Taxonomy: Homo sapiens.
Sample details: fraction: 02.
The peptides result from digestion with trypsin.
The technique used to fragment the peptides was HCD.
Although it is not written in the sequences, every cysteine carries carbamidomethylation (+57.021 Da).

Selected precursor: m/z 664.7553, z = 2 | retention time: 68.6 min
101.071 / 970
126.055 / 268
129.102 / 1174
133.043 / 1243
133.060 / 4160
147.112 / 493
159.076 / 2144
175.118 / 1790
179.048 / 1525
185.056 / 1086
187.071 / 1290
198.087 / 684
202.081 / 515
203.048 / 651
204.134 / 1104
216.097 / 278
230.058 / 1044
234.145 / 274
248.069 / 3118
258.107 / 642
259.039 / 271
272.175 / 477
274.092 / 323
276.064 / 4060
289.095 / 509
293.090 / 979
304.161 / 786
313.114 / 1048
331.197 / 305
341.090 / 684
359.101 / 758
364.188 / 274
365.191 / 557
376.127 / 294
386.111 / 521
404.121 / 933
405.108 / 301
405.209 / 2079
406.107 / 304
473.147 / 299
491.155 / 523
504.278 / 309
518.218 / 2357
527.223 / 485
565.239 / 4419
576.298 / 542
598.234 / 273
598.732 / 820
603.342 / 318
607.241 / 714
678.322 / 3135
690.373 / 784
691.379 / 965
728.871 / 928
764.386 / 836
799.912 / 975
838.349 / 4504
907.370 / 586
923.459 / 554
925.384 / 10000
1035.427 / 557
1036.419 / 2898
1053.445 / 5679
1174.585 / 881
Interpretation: N[Deamidated]CQSCLCTER, very strong
Molecular formula: C48H81N17O21S3; Calculated monoisotopic mass: 1327.4955 Da; Error: +0.4 ppm; Intensity explained: 65%; Bonds covered: 9 of 9; Protein: Mucin-5AC (MUC5AC, P98088); Order not shown by the fragments: none
Peak identities:
101.071,immonium Q
133.043,immonium C(cam)
175.118,y1
198.087,int QS-H2O
216.097,int QS
248.069,a2
259.039,b2-NH3
276.064,b2
289.095,int CQ
304.161,y2
376.127,a3
386.111,b3-H2O
404.121,b3
405.209,y3
473.147,b4-H2O
491.155,b4
518.218,y8-H2O++
527.223,y8++
565.239,y4
598.234,y9-H2O++
598.732,y9-NH3++
607.241,y9++
678.322,y5
838.349,y6
907.370,y7-H2O
925.384,y7
1035.427,y8-H2O
1036.419,y8-NH3
1053.445,y8